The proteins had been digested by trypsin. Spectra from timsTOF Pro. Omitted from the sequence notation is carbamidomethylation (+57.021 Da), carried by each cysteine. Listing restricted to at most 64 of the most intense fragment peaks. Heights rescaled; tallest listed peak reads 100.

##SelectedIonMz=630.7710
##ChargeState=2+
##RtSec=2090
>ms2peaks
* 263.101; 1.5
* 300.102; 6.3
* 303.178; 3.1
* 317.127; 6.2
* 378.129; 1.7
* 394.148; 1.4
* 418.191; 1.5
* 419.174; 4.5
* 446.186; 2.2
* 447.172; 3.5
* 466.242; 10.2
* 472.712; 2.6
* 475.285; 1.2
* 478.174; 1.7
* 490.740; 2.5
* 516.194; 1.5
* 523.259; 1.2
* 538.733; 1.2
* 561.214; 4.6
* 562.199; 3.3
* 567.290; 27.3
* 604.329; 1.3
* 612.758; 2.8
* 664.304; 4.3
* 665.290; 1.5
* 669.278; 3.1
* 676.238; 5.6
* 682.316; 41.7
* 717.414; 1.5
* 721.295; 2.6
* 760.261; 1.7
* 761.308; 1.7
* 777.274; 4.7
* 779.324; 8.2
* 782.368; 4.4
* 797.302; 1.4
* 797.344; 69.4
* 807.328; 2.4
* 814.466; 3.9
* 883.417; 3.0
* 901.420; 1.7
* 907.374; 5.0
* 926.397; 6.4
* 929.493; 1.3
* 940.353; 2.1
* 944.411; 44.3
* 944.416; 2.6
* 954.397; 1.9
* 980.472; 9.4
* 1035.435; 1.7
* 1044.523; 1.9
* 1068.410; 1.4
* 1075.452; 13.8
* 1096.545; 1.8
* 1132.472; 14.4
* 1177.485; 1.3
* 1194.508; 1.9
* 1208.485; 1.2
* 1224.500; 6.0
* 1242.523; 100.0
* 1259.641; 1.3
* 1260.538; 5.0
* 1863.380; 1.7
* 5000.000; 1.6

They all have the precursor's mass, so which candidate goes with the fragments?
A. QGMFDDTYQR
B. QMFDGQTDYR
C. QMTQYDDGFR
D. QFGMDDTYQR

A = QGMFDDTYQR. b and y ions matched: 10 for A, 2 for B, 1 for C and 6 for D.

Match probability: 99%
Identified fragments: 303.18: y2 +QR, 466.24: y3 +Y, 567.29: y4 +T, 682.32: y5 +D, 797.34: y6 +D, 944.41: y7 +F, 472.71: y7^2+, 1075.45: y8 +M, 1132.47: y9 +G, 317.13: b3 +QGM, 664.30: y5-H2O, 665.29: y5-NH3, 926.40: y7-H2O, 300.10: b3-NH3, 446.19: b4-H2O, 447.17: b4-NH3, 561.21: b5-H2O, 562.20: b5-NH3, 676.24: b6-H2O, 940.35: b8-H2O, 1068.41: b9-H2O, 1260.54: precursor, 263.10: int FD, 378.13: int FDD